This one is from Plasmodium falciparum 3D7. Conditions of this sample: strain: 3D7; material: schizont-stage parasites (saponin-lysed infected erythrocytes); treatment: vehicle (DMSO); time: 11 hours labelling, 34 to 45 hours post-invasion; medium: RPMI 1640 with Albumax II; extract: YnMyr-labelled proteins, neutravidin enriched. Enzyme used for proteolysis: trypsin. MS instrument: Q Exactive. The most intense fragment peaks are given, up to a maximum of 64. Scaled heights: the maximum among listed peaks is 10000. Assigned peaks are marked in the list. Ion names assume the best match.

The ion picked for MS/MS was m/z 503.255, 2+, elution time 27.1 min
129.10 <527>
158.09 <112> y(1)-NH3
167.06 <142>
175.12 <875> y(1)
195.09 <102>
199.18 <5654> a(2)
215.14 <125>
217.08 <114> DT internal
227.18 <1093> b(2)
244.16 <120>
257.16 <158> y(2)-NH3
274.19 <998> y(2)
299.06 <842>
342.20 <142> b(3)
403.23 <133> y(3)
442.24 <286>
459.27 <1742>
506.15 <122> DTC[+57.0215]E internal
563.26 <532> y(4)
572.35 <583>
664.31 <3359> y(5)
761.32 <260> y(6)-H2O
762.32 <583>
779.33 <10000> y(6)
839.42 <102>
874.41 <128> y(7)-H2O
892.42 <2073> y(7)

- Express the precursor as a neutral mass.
  It is 1004.495 Da, since (m/z − 1.00728) × 2 gives that value.

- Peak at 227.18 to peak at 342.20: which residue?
  That is a gap of 115.02, so it matches aspartate (D) (residue mass 115.03).

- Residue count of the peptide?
  A total of 8 residues.

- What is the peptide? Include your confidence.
  IIDTC[+57.0215]EVR (0.99)

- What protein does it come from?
  Ubiquitin-like domain-containing protein (PF3D7_0819600, Q8IB31), residues 125 to 132.

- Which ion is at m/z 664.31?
  m/z 664.31: y(5), the last 5 residues (TCEVR), charge 1+.

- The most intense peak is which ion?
  The peak at m/z 779.33 is assigned to y(6), which represents the last 6 residues (DTCEVR), charge 1+.

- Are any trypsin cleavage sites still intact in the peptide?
  None.